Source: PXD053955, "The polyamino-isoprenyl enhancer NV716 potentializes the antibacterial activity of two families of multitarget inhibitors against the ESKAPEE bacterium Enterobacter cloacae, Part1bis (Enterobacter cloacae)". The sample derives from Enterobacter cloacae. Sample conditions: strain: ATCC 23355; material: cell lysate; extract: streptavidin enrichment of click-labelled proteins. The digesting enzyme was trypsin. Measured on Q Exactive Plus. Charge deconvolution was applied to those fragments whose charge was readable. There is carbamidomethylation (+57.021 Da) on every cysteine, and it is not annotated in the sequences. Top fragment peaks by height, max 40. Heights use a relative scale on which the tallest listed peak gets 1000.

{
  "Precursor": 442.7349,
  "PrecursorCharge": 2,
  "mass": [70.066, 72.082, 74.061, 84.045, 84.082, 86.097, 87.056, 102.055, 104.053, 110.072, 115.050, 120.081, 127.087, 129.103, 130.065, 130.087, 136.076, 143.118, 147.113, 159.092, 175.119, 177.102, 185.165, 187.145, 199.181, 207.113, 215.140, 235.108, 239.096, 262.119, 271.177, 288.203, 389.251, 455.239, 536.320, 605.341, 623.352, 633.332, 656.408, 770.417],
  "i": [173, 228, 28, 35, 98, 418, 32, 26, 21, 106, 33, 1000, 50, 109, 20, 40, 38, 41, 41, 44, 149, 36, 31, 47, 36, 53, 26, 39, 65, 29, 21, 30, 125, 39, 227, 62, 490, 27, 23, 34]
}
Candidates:
- GGFSFTLR: 0.99
Theoretical neutral mass: 883.4552 Da
Bonds covered: 6 of 7
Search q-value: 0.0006
Neutral mass: 883.455 Da
Explained peaks:
mz,ion
74.061,imm(T)
86.097,imm(L/I)
87.056,a2
115.050,b2
120.081,imm(F)
175.119,y1
187.145,internal TL-28
207.113,internal FS-28
215.140,internal TL
235.108,internal FS
262.119,b3
271.177,y2-17
288.203,y2
389.251,y3
536.320,y4
605.341,y5-18
623.352,y5
770.417,y6